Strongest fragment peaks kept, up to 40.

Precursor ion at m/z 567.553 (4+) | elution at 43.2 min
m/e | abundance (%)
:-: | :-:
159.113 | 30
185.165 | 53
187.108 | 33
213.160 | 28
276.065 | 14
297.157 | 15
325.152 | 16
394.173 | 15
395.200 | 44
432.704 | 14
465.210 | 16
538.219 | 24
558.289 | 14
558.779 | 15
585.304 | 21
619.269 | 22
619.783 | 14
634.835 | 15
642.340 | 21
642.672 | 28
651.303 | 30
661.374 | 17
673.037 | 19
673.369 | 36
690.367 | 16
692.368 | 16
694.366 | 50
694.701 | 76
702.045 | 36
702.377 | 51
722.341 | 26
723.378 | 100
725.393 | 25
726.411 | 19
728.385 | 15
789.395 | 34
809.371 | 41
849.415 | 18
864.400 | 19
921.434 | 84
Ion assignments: 789.40 is y7 | 395.20 is y7^2+ | 642.34 is y17^3+ | 694.37 is y19^3+ +GV | 723.38 is y20^3+ +S | 187.11 is b2 +VS | 634.84 is b12^2+ | 725.39 is y7-CH4SO | 159.11 is a2 | 642.67 is y17^3+ isotope | 694.70 is y19^3+ isotope
Top candidate: VSGVFPRPHGPHPLPM[Oxidation]TATPR (confidence 90%)
Modifications: oxidation on M16; Formula: C102H159N31O26S; Intensity explained: 39%; Backbone bonds with an ion: 5 of 20; Protein: Zinc finger and BTB domain-containing protein 9 (ZBTB9, Q96C00); Location: 240-260; Neutral mass: 2266.183 Da

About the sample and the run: Derived from Homo sapiens. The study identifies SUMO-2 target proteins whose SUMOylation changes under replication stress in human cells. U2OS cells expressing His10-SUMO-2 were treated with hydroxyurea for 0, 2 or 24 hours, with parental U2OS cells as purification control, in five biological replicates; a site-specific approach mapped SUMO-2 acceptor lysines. Sample details: strain: U2OS; treatment: untreated; time: 0 h; extract: His10-SUMO-2 conjugate purification (denaturing). The digest was prepared with trypsin. MS2 fragmentation method: HCD.